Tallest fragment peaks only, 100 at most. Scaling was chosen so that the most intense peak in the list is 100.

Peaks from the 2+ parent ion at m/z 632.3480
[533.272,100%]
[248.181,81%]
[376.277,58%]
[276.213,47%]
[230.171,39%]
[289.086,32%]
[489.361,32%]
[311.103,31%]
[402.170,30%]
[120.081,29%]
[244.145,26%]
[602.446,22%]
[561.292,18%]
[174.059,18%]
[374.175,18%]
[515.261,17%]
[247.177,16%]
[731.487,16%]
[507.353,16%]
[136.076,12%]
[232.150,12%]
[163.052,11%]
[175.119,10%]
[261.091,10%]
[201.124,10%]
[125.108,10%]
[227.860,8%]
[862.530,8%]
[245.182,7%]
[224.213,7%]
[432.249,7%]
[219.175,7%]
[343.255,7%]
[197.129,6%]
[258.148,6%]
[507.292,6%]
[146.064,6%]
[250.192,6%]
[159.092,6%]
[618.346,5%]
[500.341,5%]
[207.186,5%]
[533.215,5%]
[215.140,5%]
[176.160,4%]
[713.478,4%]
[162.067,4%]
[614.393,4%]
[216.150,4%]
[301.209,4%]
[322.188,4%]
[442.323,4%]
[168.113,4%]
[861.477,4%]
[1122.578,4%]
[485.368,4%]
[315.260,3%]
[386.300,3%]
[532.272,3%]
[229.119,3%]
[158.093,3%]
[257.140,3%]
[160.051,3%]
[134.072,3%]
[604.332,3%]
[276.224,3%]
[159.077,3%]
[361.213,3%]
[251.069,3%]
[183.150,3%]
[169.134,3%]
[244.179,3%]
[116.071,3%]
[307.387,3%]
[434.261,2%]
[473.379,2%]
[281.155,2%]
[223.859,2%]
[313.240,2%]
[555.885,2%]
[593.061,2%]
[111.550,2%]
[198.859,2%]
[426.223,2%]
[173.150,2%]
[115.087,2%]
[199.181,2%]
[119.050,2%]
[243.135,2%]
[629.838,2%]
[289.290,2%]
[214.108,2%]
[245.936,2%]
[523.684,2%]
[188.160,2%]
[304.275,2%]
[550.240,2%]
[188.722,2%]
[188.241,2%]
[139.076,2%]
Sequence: (ac)-MDLMELLK(tmt) (very high, 99%)
PTMs: acetylation on the N-terminus and a TMT 6/10/11-plex tag on K8
Monoisotopic mass: 1262.6817 Da
Matched intensity: 30%
Backbone bonds with an ion: 7 of 7
From protein: Nuclear pore complex protein Nup93-1 (Nup93-1, Q9XZ06)
Position in protein: 1-8
Fragment annotation: a1 at 146.064, b1 at 174.059, cleaved tag at 230.171, a2 at 261.091, b2 at 289.086, a3 at 374.175, y1 at 376.277, b3 at 402.170, y2 at 489.361, b4 at 533.215, y3 at 602.446, y4-H2O at 713.478, y4 at 731.487, y5 at 862.530

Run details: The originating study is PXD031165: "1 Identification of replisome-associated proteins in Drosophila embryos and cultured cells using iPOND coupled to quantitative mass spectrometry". The sample was taken from Drosophila melanogaster. The sample: extract: iPOND streptavidin pull-down of EdU-labelled nascent chromatin; multiplexed conditions: EdU pulse and thymidine chase replicates. Cleaved with trypsin. Fragmentation = HCD.